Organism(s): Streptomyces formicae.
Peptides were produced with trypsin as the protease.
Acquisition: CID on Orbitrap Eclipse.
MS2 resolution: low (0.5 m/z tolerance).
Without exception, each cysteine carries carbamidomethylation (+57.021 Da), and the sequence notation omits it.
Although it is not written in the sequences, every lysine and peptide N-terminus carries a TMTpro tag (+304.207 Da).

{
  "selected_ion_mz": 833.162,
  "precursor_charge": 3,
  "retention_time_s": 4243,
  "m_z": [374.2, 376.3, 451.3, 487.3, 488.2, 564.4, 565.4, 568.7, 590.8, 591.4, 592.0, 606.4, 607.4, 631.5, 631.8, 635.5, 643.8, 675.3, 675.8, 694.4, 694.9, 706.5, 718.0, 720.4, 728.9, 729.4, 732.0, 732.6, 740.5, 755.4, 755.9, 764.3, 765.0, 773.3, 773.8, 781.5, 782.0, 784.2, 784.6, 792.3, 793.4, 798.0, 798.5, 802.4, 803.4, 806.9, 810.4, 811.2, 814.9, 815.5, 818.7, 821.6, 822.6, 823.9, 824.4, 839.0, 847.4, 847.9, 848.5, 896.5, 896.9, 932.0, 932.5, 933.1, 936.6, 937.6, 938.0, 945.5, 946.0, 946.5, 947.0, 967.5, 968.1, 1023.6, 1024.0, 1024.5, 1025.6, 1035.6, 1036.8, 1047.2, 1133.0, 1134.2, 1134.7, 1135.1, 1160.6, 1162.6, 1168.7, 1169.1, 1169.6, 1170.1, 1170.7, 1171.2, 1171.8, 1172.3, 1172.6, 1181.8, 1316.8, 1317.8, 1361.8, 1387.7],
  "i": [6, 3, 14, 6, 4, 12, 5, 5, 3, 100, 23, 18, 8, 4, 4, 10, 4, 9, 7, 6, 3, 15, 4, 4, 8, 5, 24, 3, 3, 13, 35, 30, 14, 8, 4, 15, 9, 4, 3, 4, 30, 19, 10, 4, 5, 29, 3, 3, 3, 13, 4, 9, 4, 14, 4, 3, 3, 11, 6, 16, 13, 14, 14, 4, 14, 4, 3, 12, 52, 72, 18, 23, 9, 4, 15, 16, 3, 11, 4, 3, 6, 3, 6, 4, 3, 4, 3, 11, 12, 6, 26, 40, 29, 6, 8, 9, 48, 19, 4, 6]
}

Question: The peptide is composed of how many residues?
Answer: 15 residues.

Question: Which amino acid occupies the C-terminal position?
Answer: Lysine, i.e. K.

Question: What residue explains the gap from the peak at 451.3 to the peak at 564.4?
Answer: Observed difference: 113.1. Matching residue: leucine or isoleucine (L/I). Residue mass: 113.1.

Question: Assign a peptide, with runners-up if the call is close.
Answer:
1) TEVKDPALVDDAALK (99%)

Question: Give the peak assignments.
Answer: {"b5²⁺": 591.4, "y10": 1316.8, "b8²⁺": 732.0, "b13²⁺": 967.5, "y10 13C": 1317.8, "a3": 606.4, "b11²⁺": 896.5, "b14²⁺": 1024.5, "y4": 706.5, "b9²⁺": 781.5, "y1": 451.3, "b12²⁺": 932.0, "y6": 936.6, "y2": 564.4, "y7": 1035.6, "y3": 635.5, "y5": 821.6, "b7²⁺": 675.3, "b5": 1181.8, "y2 13C": 565.4, "y6 13C": 937.6, "y7 13C": 1036.8, "y5 13C": 822.6, "b10²⁺": 839.0}

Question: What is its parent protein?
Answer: Phosphotransferase system IIB component (KY5_3042c, A0A291Q8D2), residues 30 to 44.